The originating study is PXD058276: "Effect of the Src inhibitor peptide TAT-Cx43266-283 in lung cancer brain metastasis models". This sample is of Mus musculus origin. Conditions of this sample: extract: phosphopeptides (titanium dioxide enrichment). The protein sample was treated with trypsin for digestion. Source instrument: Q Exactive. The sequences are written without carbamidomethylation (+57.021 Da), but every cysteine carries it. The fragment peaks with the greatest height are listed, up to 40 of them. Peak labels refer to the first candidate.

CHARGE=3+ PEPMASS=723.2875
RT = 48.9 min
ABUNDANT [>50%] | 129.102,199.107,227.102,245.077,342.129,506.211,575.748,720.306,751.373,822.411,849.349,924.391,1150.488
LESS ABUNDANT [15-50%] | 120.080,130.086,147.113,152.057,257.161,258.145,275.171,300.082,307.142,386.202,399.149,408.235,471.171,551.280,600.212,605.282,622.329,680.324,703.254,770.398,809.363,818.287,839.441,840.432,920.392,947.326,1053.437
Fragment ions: y1 at 147.113, y2 at 275.171, y4 at 551.280, y5 at 680.324, y6 at 809.363, y7 at 924.391, y8 at 1053.437, y9 at 1150.488, y9^2 at 575.748, b5 at 703.254, b6 at 818.287, b7 at 947.326, y1-H2O at 129.102, y1-NH3 at 130.086, y2-H2O at 257.161, y2-NH3 at 258.145, y3-H2O at 386.202, b4-H3PO4 at 506.211, b5-H3PO4 at 605.282, b6-H3PO4 at 720.306, b7-H3PO4 at 849.349, b8-H3PO4 at 920.392, int PE-CO at 199.107, int PE at 227.102, int DE at 245.077, int PED at 342.129, int PEDE at 471.171, int PEDEE at 600.212, F immonium at 120.080
Interpretation: RS[Phospho]S[Phospho]LVDEAPEDEEFEQK
Chance of being right: 99%
Modifications: phosphorylation on S2 and phosphorylation on S3; Monoisotopic mass: 2166.8396 Da; Precursor error: +0.5 ppm; Intensity explained: 76%; Cleavages seen: 11 of 16; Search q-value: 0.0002; Protein match: Pericentriolar material 1 protein (Pcm1, Q9R0L6); Protein's organism: Mus musculus; Precursor neutral mass: 2166.841 Da; Order not shown by the fragments: R1-V5, F14-E15